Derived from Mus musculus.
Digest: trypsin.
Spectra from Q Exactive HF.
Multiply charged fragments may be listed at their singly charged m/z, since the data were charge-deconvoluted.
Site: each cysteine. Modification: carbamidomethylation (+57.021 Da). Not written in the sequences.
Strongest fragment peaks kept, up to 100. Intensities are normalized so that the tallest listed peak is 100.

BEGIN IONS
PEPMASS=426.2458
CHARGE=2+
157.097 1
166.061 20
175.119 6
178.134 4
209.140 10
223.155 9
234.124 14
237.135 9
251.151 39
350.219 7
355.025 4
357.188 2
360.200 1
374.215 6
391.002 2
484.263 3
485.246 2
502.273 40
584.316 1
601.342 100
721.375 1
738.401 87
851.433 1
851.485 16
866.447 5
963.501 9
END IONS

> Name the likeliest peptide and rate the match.
IHVQAQR (99%)

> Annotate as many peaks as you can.
175.119: y1 +R, 374.215: y3 +AQ, 502.273: y4 +Q, 601.342: y5 +V, 738.401: y6 +H, 251.151: b2 +IH, 350.219: b3 +V, 357.188: y3-NH3, 484.263: y4-H2O, 485.246: y4-NH3, 584.316: y5-NH3, 721.375: y6-NH3, 223.155: a2, 851.485: precursor, 209.140: internal HV-CO, 237.135: internal HV

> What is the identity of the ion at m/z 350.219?
m/z 350.219 = b3; the first 3 residues (IHV), charge 1+.

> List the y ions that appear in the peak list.
y1, y3, y4, y5 and y6.